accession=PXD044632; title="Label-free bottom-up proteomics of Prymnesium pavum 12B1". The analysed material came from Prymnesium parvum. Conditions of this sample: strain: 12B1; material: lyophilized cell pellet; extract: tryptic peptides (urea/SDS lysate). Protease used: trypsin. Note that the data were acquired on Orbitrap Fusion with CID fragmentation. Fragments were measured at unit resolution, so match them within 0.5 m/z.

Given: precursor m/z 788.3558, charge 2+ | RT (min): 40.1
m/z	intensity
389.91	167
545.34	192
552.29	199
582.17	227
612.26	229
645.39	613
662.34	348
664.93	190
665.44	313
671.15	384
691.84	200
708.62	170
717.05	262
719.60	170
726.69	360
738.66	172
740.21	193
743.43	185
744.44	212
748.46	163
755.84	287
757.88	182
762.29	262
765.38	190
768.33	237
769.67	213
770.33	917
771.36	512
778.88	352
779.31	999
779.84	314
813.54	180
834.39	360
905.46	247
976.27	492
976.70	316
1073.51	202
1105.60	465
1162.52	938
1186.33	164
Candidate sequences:
* AAAAEGEAADSEIDGAK | confident, 99%
PTMs: none | Molecular formula: C63H102N18O29 | Matched intensity: 36% | Backbone bonds with an ion: 8 of 16 | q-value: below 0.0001 | Protein match: Protein kinase domain-containing protein (AB1Y20_006103, A0AB34J3S1) | Protein positions: 815-831 | Species: Prymnesium parvum | Residues whose order the peaks leave open: A1-E5, S11-E12, D14-K17
Marked peaks:
389.91	167	?
545.34	192	?
552.29	199	?
582.17	227	b7-H2O
612.26	229	?
645.39	613	?
662.34	348	?
664.93	190	?
665.44	313	?
671.15	384	b8
691.84	200	?
708.62	170	?
717.05	262	?
719.60	170	y7
726.69	360	?
738.66	172	?
740.21	193	?
743.43	185	?
744.44	212	?
748.46	163	?
755.84	287	?
757.88	182	?
762.29	262	?
765.38	190	?
768.33	237	?
769.67	213	?
770.33	917	?
771.36	512	?
778.88	352	?
779.31	999	prec-H2O²⁺
779.84	314	?
813.54	180	?
834.39	360	y8
905.46	247	y9
976.27	492	y10
976.70	316	?
1073.51	202	b12
1105.60	465	y11
1162.52	938	y12
1186.33	164	b13